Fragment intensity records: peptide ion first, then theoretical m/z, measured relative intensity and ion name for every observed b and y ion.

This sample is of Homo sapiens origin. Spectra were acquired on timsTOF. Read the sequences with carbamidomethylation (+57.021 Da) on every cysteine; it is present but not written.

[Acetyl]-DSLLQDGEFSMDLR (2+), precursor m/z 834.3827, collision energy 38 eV
BEGIN PEAKS
	245.077 / 26 b2
	288.203 / 19 y2
	358.161 / 100 b3
	403.230 / 20 y3
	471.245 / 55 b4
	534.270 / 7 y4
	599.304 / 11 b5
	621.302 / 35 y5
	714.330 / 7 b6
	768.371 / 38 y6
	771.352 / 4 b7
	897.413 / 9 y7
	900.395 / 14 b8
	954.435 / 33 y8
	1047.463 / 2 b9
	1069.462 / 31 y9
	1134.495 / 2 b10
	1197.521 / 53 y10
	1265.535 / 3 b11
	1310.604 / 17 y11
	1380.562 / 3 b12
	1423.689 / 6 y12
END PEAKS

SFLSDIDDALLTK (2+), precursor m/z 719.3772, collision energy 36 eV
BEGIN PEAKS
	235.108 / 33 b2
	248.160 / 33 y2
	348.192 / 93 b3
	545.366 / 43 y5
	550.251 / 42 b5
	660.393 / 76 y6
	663.335 / 67 b6
	775.420 / 41 y7
	888.504 / 66 y8
	893.389 / 54 b8
	964.426 / 38 b9
	1003.531 / 85 y9
	1090.563 / 100 y10
	1203.647 / 37 y11
END PEAKS

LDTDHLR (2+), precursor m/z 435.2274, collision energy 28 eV
BEGIN PEAKS
	229.118 / 17 b2
	288.203 / 52 y2
	330.166 / 15 b3
	425.262 / 20 y3
	445.193 / 25 b4
	540.289 / 16 y4
	582.252 / 26 b5
	641.337 / 98 y5
	756.363 / 100 y6
END PEAKS

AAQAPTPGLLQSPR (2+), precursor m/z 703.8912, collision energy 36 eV
BEGIN PEAKS
	271.140 / 45 b3
	342.177 / 45 b4
	359.204 / 67 y3
	439.230 / 34 b5
	487.262 / 66 y4
	540.278 / 34 b6
	600.346 / 55 y5
	637.330 / 67 b7
	694.352 / 42 b8
	713.430 / 47 y6
	770.452 / 39 y7
	867.505 / 77 y8
	968.552 / 96 y9
	1048.579 / 45 b11
	1065.605 / 100 y10
	1136.642 / 53 y11
END PEAKS

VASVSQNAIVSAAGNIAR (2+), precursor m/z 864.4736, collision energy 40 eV
BEGIN PEAKS
	258.145 / 44 b3
	357.213 / 45 b4
	530.305 / 34 y5
	601.342 / 51 y6
	672.379 / 56 y7
	686.347 / 27 b7
	757.384 / 22 b8
	759.411 / 100 y8
	858.479 / 50 y9
	870.468 / 16 b9
	969.536 / 18 b10
	971.563 / 86 y10
	1042.600 / 28 y11
	1056.568 / 23 b11
	1127.605 / 16 b12
	1156.643 / 27 y12
	1284.702 / 38 y13
	1371.734 / 55 y14
END PEAKS

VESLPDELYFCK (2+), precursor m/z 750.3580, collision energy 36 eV
BEGIN PEAKS
	229.118 / 100 b2
	307.143 / 49 y2
	316.150 / 84 b3
	429.234 / 14 b4
	454.212 / 20 y3
	526.287 / 24 b5
	617.275 / 48 y4
	730.359 / 43 y5
	770.357 / 27 b7
	859.402 / 22 y6
	974.429 / 39 y7
	1071.482 / 49 y8
	1184.566 / 55 y9
	1271.598 / 77 y10
	1400.640 / 28 y11
END PEAKS

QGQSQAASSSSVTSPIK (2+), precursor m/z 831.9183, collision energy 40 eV
BEGIN PEAKS
	357.250 / 54 y3
	401.178 / 100 b4
	529.237 / 79 b5
	992.526 / 82 y10
	1063.563 / 72 y11
END PEAKS

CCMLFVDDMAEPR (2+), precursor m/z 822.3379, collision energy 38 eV
BEGIN PEAKS
	272.172 / 35 y2
	321.069 / 73 b2
	401.214 / 23 y3
	452.109 / 100 b3
	472.251 / 10 y4
	565.193 / 44 b4
	603.292 / 76 y5
	712.262 / 45 b5
	718.319 / 57 y6
	811.330 / 24 b6
	833.346 / 41 y7
	926.357 / 26 b7
	932.414 / 64 y8
	1041.384 / 18 b8
	1079.483 / 57 y9
	1172.424 / 28 b9
	1192.567 / 51 y10
	1323.607 / 14 y11
	1372.504 / 19 b11
END PEAKS

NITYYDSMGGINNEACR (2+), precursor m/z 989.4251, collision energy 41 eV
BEGIN PEAKS
	335.150 / 55 y2
	406.187 / 58 y3
	535.229 / 71 y4
	655.309 / 84 b5
	763.315 / 49 y6
	770.336 / 100 b6
	857.368 / 33 b7
	933.421 / 58 y8
	990.442 / 69 y9
	1121.483 / 29 y10
	1208.515 / 30 y11
	1215.535 / 39 b11
	1486.605 / 37 y13
	1572.663 / 22 b14
END PEAKS

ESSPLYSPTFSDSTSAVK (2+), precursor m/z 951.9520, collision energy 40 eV
BEGIN PEAKS
	246.181 / 100 y2
	514.251 / 46 b5
	592.330 / 29 y6
	677.314 / 31 b6
	764.346 / 30 b7
	794.389 / 16 y8
	941.457 / 24 y9
	1109.515 / 23 b10
	1139.558 / 31 y11
	1226.590 / 46 y12
	1389.653 / 19 y13
	1502.737 / 29 y14
	1586.686 / 19 b15
END PEAKS

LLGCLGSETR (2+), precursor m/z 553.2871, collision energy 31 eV
BEGIN PEAKS
	227.175 / 17 b2
	276.167 / 14 y2
	284.197 / 10 b3
	405.209 / 30 y3
	444.228 / 7 b4
	492.241 / 16 y4
	549.263 / 66 y5
	662.347 / 25 y6
	822.377 / 26 y7
	879.399 / 100 y8
	992.483 / 31 y9
END PEAKS